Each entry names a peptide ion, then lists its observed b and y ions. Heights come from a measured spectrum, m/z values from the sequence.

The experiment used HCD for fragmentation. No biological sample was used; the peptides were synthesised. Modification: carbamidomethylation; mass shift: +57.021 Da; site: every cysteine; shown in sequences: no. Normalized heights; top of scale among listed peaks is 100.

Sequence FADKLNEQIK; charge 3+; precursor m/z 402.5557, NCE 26
147.113 [11] "y1"
219.113 [6] "b2"
260.197 [5] "y2"
316.174 [1] "y5++"
334.140 [1] "b3"
345.184 [1] "b6++"
372.716 [1] "y6++"
388.255 [3] "y3"
409.706 [1] "b7++"
436.764 [24] "y7++"
462.235 [1] "b4"
473.735 [1] "b8++"
494.277 [46] "y8++"
517.298 [6] "y4"
529.796 [100] "y9++"
575.319 [1] "b5"
631.341 [19] "y5"
689.362 [1] "b6"
744.425 [22] "y6"
818.404 [1] "b7"
872.520 [2] "y7"
946.463 [1] "b8"
987.547 [1] "y8"

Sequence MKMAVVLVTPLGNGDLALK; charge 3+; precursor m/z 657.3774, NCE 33
147.113 [26] "y1"
260.143 [8] "b2"
260.197 [12] "y2"
331.234 [8] "y3"
387.224 [13] "b7++"
444.318 [9] "y4"
487.282 [9] "b9++"
499.287 [67] "y10++"
549.811 [26] "y11++"
561.289 [12] "b5"
616.366 [19] "y6"
660.357 [38] "b6"
730.409 [17] "y7"
773.441 [61] "b7"
787.431 [74] "y8"
872.510 [23] "b8"
900.515 [29] "y9"
973.557 [20] "b9"
997.568 [100] "y10"
1098.615 [13] "y11"

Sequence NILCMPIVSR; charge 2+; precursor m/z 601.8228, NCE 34
175.119 [10] "y1"
228.134 [50] "b2"
262.151 [7] "y2"
286.182 [3] "y5++"
341.218 [16] "b3"
351.702 [1] "y6++"
361.219 [4] "y3"
431.717 [1] "y7++"
474.303 [2] "y4"
488.259 [1] "y8++"
501.249 [3] "b4"
571.356 [64] "y5"
632.289 [1] "b5"
702.397 [39] "y6"
862.427 [84] "y7"
975.511 [100] "y8"

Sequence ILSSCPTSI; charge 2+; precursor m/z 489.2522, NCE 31
132.102 [88] "y1"
219.134 [100] "y2"
227.175 [13] "b2"
320.182 [4] "y3"
401.239 [5] "b4"
417.234 [30] "y4"
561.270 [39] "b5"
759.371 [5] "b7"
846.403 [8] "b8"

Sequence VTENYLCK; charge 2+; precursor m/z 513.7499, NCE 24
147.113 [16] "y1"
201.123 [62] "b2"
307.143 [23] "y2"
330.166 [2] "b3"
413.692 [3] "y6++"
420.228 [14] "y3"
444.209 [2] "b4"
464.216 [36] "y7++"
583.291 [12] "y4"
607.272 [3] "b5"
697.334 [35] "y5"
720.356 [3] "b6"
826.376 [100] "y6"
927.424 [76] "y7"

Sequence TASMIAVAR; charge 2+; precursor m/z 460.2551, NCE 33
173.092 [32] "b2"
175.119 [100] "y1"
246.156 [4] "y2"
260.124 [12] "b3"
345.224 [10] "y3"
416.262 [46] "y4"
529.346 [45] "y5"
660.386 [21] "y6"
747.418 [83] "y7"
818.455 [7] "y8"

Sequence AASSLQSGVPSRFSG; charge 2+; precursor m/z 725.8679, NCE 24
143.081 [3] "b2"
163.071 [1] "y2"
230.114 [3] "b3"
310.140 [2] "y3"
317.146 [4] "b4"
430.230 [9] "b5"
466.241 [2] "y4"
511.257 [2] "y10++"
553.273 [2] "y5"
558.288 [7] "b6"
567.799 [1] "y11++"
571.302 [1] "b12++"
611.315 [1] "y12++"
644.836 [3] "b13++"
645.320 [5] "b7"
650.326 [100] "y6"
654.831 [4] "y13++"
688.352 [4] "b14++"
702.342 [4] "b8"
749.394 [6] "y7"
801.410 [19] "b9"
806.416 [19] "y8"
893.448 [27] "y9"
898.463 [1] "b10"
985.495 [1] "b11"
1021.506 [22] "y10"
1134.590 [4] "y11"
1141.596 [1] "b12"
1221.622 [2] "y12"
1288.664 [1] "b13"
1308.654 [2] "y13"